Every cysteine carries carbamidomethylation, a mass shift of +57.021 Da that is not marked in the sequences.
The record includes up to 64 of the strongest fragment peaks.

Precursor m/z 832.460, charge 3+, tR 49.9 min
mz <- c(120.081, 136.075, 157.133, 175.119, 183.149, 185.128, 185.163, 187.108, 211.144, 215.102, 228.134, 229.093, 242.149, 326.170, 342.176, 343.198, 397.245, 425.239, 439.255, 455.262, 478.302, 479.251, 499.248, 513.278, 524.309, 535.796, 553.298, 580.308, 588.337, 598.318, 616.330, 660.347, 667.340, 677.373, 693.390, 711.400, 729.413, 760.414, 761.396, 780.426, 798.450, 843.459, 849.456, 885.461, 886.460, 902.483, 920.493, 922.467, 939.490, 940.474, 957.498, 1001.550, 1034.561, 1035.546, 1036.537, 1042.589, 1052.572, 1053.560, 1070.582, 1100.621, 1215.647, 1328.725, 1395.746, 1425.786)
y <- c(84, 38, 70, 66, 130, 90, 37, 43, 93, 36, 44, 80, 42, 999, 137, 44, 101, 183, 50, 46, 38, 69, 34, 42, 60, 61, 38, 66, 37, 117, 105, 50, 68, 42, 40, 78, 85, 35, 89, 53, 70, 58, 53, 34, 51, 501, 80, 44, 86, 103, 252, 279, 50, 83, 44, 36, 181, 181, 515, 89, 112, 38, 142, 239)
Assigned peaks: none
Putative IDs: not identified
Precursor neutral mass: 2494.358 Da

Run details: Peptides were generated by digestion with trypsin. Acquisition: HCD on Q Exactive HF.